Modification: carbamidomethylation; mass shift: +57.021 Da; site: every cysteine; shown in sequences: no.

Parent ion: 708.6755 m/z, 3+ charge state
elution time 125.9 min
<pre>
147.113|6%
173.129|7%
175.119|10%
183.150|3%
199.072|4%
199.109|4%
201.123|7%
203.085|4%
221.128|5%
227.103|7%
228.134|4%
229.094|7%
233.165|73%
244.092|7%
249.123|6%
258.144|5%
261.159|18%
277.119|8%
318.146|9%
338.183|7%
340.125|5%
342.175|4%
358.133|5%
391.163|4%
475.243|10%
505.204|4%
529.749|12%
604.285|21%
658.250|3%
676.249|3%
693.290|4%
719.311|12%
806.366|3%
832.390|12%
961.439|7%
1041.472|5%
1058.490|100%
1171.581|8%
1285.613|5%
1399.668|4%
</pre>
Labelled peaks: 175.119 is y1 | 338.183 is y2 | 475.243 is y3 | 604.285 is y4 | 719.311 is y5 | 832.390 is y6 | 961.439 is y7 | 1058.490 is y8 | 529.749 is y8 2+ | 1171.581 is y9 | 1285.613 is y10 | 1399.668 is y11 | 261.159 is b2 | 1041.472 is y8-NH3 | 233.165 is a2 | 173.129 is IS-CO internal | 199.109 is PE-CO internal | 201.123 is IS internal | 221.128 is TF-CO internal | 227.103 is PE internal | 228.134 is NL internal | 229.094 is NN internal | 244.092 is EN internal | 249.123 is TF internal | 277.119 is FE internal | 340.125 is ENN-H2O internal | 342.175 is NNL internal | 358.133 is ENN internal | 391.163 is FEN internal | 505.204 is FENN internal
Leading candidate: FISTFENNLPEIDEHYR, probability 99%
Theoretical neutral mass: 2122.9960 Da
Cleavages seen: 12 of 16
Source protein: WSN domain-containing protein (CELE_W03F11.4, O01777)
Location: 511-527
Measured neutral mass: 2123.005 Da
Order taken from the database: F1-I2, S3-E6

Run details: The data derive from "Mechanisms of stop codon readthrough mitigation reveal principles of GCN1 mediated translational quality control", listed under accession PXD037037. Species in the dataset: Caenorhabditis elegans and Homo sapiens. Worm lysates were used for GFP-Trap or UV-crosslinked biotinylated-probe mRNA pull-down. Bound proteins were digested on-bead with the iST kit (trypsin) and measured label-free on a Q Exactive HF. The peptides come from proteins digested with trypsin. Instrument: Q Exactive HF; fragmentation: HCD.